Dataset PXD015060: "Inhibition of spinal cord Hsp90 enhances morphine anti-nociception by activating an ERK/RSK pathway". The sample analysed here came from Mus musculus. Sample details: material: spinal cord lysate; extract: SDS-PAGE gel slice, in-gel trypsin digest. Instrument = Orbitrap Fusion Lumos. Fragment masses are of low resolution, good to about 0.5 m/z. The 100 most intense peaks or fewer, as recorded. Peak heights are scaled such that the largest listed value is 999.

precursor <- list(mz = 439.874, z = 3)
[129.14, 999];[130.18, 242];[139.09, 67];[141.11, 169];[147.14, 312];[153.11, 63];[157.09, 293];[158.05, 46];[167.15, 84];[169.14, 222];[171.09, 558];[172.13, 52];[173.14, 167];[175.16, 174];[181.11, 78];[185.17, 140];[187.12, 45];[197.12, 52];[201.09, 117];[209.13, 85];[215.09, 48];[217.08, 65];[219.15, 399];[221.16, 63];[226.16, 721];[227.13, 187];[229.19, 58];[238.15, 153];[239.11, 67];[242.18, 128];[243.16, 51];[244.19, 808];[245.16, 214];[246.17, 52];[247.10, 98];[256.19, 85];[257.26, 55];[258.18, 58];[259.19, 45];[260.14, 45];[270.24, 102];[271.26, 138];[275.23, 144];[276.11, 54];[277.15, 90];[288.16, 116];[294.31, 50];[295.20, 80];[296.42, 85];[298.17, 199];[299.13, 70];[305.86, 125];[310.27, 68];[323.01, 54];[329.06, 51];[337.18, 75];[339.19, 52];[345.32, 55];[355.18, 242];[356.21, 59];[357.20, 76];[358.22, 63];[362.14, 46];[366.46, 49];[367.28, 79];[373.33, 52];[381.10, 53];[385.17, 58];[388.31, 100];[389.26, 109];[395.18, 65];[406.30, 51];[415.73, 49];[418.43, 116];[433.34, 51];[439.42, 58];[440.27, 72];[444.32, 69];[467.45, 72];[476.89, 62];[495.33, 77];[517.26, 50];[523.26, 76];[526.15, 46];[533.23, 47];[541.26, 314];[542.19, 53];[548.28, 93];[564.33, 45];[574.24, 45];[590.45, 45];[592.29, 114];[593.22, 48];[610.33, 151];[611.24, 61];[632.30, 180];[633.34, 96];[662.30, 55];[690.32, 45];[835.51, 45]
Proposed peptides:
- SPAEPKS(+79.97)PAEPK [99%]
Modifications: phosphorylation on S7
Calculated mass: 1316.6013 Da
Cleavages seen: 8 of 11
From protein: Neurofilament heavy polypeptide (Nefh, P19246)
Protein positions: 559-570
Species: Mus musculus
Precursor neutral mass: 1316.600 Da
Labelled peaks:
* 129.14 = y1-18
* 147.14 = y1
* 157.09 = a2
* 167.15 = b2-18
* 185.17 = b2
* 226.16 = y2-18
* 238.15 = b3-18
* 244.19 = y2
* 256.19 = b3
* 271.26 = y5^2
* 305.86 = b6^2 or y6-98^2
* 385.17 = b4
* 444.32 = y4
* 541.26 = y5
* 542.19 = y5 isotope
* 592.29 = b6-18
* 593.22 = b6-18 isotope
* 610.33 = b6
* 611.24 = b6 isotope
* 835.51 = y8-98